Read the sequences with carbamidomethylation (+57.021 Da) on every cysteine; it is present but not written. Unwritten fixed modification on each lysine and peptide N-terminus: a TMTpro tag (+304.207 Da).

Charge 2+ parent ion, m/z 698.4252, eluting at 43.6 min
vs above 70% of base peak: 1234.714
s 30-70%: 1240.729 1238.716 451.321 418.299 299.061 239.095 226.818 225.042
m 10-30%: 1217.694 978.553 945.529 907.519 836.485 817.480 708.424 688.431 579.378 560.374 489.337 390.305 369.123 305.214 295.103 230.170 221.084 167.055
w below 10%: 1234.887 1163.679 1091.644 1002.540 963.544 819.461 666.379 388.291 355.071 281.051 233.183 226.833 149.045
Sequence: LAAQEQK (near certain, 99%)
Modifications: only the fixed ones | Molecular formula: C49[13C]14H108N12[15N]4O18 | Monoisotopic mass: 1394.8379 Da | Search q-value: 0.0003 | Neutral mass: 1394.836 Da | Residues the ladder does not order: none
Fragment annotation: {"y1": 451.321, "y2": 579.378, "y3": 708.424, "y4": 836.485, "y5": 907.519, "y6": 978.553, "b1": 418.299, "b2": 489.337, "b3": 560.374, "b4": 688.431, "b5": 817.480, "b6": 945.529, "y4-17": 819.461, "a1": 390.305, "whole tag": 305.214}

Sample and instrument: Proteins were digested with trypsin. Mass spectrometer used: Orbitrap Fusion Lumos.